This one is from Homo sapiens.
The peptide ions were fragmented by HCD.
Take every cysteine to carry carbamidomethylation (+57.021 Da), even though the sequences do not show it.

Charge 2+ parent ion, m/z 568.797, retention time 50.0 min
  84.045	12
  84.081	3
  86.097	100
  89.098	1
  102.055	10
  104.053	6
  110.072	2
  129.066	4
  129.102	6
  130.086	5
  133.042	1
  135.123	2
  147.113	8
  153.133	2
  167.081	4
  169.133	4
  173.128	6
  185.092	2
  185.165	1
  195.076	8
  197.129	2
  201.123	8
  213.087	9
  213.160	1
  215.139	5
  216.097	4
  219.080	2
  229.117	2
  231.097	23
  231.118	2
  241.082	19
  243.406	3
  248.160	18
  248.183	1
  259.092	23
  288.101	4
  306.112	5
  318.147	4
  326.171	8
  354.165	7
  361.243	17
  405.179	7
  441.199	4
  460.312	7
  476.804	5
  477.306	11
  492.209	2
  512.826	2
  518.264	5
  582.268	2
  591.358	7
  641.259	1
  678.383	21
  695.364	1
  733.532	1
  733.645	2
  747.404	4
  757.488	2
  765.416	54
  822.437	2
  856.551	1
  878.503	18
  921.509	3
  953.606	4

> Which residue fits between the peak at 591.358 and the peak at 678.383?
Observed difference: 87.025. Matching residue: serine (S). Residue mass: 87.032.

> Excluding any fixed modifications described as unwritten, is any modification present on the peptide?
No, none to report.

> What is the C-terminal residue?
That is lysine (K).

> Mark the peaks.
147.113 y1 +K | 248.160 y2 +T | 361.243 y3 +L | 460.312 y4 +V | 591.358 y5 +M | 678.383 y6 +S | 765.416 y7 +S | 878.503 y8 +I | 259.092 b2 +EE | 129.102 y1-H2O | 130.086 y1-NH3 | 747.404 y7-H2O | 241.082 b2-H2O | 354.165 b3-H2O | 441.199 b4-H2O | 102.055 a1 | 231.097 a2 | 173.128 internal IS-CO | 185.165 internal VL-CO | 197.129 internal LT-H2O | 201.123 internal IS | 213.160 internal VL | 215.139 internal LT | 219.080 internal SM | 231.118 internal MV | 288.101 internal SSM-H2O | 306.112 internal SSM | 318.147 internal SMV | 405.179 internal SSMV | 84.045 imm. E-H2O | 84.081 imm. K-NH3 | 86.097 imm. L/I | 104.053 imm. M

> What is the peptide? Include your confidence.
EEISSMVLTK
Conf.: 99%

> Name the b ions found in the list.
b2.

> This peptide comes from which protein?
Heat shock-related 70 kDa protein 2 (HSPA2, P54652), residues 118 to 127 (other genes whose proteins hold it: 3).

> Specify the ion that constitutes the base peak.
Identity of m/z 86.097: imm. L/I - the immonium ion of leucine or isoleucine.